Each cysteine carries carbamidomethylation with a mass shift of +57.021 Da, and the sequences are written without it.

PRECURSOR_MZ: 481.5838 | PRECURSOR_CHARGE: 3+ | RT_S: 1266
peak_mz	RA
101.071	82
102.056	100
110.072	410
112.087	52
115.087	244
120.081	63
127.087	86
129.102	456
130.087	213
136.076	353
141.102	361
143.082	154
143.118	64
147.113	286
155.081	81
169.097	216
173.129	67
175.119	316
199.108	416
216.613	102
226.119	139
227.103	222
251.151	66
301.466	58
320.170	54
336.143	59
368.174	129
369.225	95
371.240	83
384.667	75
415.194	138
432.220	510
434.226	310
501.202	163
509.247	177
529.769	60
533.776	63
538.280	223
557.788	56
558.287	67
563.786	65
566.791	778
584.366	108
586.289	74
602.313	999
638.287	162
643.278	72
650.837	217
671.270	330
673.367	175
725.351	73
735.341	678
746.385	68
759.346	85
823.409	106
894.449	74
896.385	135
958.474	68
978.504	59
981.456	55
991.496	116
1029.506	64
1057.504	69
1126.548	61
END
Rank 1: AAPAGPPRPSSSGYK
ID confidence: 99%
Alternatives: none
Formula: C63H99N19O20
Bonds covered: 7 of 14
Observed mass: 1441.730 Da
Ions assigned:
147.11	y1+
725.35	y7+
978.50	y9+
538.28	y10++
566.79	y11++
602.31	y12++
650.84	y13++
434.23	y13+++
143.08	b2+
129.10	y1-H2O+
130.09	y1-NH3+
432.22	y8-H2O++
557.79	y11-H2O++
529.77	b12-H2O++
558.29	b13-H2O++
115.09	a2+
226.12	int PAG
112.09	Imm-R-NH3
136.08	Imm-Y

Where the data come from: The sample comes from Sus scrofa domesticus. Digestion: trypsin. Fragmentation was carried out by HCD, with Q Exactive HF as the instrument.